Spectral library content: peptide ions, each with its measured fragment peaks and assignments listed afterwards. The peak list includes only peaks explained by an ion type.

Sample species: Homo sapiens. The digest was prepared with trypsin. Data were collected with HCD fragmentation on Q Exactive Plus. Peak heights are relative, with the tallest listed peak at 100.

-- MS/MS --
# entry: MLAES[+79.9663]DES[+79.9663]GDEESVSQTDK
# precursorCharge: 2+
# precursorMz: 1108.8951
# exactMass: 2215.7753
# M/Z, Abund, Annotation
104.053, 9, immonium M
129.102, 17, y1-H2O
130.086, 8, y1-NH3
147.113, 21, y1
183.077, 4, int. AE-H2O
185.128, 4, int. LA
201.087, 13, int. AE
216.098, 6, int. SQ
217.137, 61, a2
245.132, 46, b2
262.140, 21, y2
314.169, 4, int. LAE
316.170, 29, b3
345.177, 5, y3-H2O
363.187, 44, y3
417.217, 4, a4
445.212, 6, b4
473.234, 5, y4-H2O
474.218, 7, y4-NH3
491.246, 15, y4
560.268, 6, y5-H2O
578.278, 100, y5
629.256, 5, b6-H3PO4
677.347, 18, y6
758.303, 7, b7-H3PO4
764.378, 41, y7
893.423, 16, y8
1004.451, 5, y9-H2O
1022.464, 19, y9
1059.912, 5, precursor-H3PO4²⁺
1194.515, 14, y11
1263.535, 9, y12-H3PO4
1361.502, 5, y12
1392.572, 8, y13-H3PO4
Confidence: 0.99